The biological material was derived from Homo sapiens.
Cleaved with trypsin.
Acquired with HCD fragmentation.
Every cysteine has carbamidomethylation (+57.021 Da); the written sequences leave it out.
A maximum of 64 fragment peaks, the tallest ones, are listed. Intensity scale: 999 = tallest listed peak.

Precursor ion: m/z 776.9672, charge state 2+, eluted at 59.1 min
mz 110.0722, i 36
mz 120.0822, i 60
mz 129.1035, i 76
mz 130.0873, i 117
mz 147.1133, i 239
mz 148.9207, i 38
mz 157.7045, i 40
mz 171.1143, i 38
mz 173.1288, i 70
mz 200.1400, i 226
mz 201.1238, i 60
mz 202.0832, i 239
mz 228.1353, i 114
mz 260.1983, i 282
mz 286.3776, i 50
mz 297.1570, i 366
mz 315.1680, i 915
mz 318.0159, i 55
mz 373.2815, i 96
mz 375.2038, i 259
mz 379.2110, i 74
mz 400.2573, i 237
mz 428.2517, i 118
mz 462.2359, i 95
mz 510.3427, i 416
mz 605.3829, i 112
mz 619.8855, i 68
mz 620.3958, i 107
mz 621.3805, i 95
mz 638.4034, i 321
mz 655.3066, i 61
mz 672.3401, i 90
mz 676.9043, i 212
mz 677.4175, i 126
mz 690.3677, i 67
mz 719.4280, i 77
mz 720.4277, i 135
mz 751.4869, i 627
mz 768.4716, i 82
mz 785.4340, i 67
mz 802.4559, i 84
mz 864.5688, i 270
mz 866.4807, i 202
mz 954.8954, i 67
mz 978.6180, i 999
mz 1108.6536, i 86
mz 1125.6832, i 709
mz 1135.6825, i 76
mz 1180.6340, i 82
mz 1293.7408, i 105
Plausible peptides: {"ISNLFNILQHILK": "99%"}
Mods: none
Chemical formula: C73H121N19O18
Theoretical neutral mass: 1551.9137 Da
Explained intensity: 87%
Backbone bonds with an ion: 12 of 12
Source protein: Little elongation complex subunit 2 (ICE2, Q659A1)
Species: Homo sapiens
Precursor neutral mass: 1551.920 Da
Residues whose order the peaks leave open: none
Peak annotations:
H immonium: 110.0722
F immonium: 120.0822
y1-H2O: 129.1035
y1-NH3: 130.0873
y1: 147.1133
a2: 173.1288
internal NL-CO: 200.1400
b2: 201.1238
internal SN: 202.0832
internal NL: 228.1353
y2: 260.1983
b3-H2O: 297.1570
b3: 315.1680
y3: 373.2815
internal NLF: 375.2038
internal LQH: 379.2110
a4: 400.2573
b4: 428.2517
internal SNLF: 462.2359
y4: 510.3427
y10^2: 619.8855
y5-NH3: 621.3805
y5: 638.4034
b6-NH3: 672.3401
y11^2: 676.9043
y12^2: 720.4277
y6: 751.4869
b7-NH3: 785.4340
b7: 802.4559
y7: 864.5688
y8: 978.6180
y9-NH3: 1108.6536
y9: 1125.6832
b10: 1180.6340
b11: 1293.7408